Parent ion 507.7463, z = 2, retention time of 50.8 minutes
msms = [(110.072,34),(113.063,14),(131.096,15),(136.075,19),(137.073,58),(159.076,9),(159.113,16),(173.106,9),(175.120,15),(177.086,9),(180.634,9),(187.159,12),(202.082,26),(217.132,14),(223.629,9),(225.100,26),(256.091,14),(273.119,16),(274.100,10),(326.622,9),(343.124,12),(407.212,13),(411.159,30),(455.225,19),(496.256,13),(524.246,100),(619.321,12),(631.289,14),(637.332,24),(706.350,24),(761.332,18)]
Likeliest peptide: HSDAIISNAS
Confidence: almost certain, 99%
Next best: none close
Formula: C41H67N13O17
Mass error: +0.3 ppm
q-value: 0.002
Cleavage: one end was not made by the enzyme
Order taken from the database: H1-S2, D3-A4, S7-N8
Fragment annotation: 110.072 immonium H; 159.076 y2-H2O; 177.086 y2; 202.082 int(SN); 225.100 b2; 273.119 y3-H2O; 274.100 y3-NH3; 411.159 b4; 455.225 b9^2+; 524.246 b5; 619.321 b6-H2O; 637.332 b6; 706.350 b7-H2O

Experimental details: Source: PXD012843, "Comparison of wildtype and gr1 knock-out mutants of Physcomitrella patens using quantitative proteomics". organism=Physcomitrium patens. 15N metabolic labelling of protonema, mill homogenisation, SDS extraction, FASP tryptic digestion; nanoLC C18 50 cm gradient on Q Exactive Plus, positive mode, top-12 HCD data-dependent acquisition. The proteins underwent trypsin digestion. Fragmentation was done with HCD.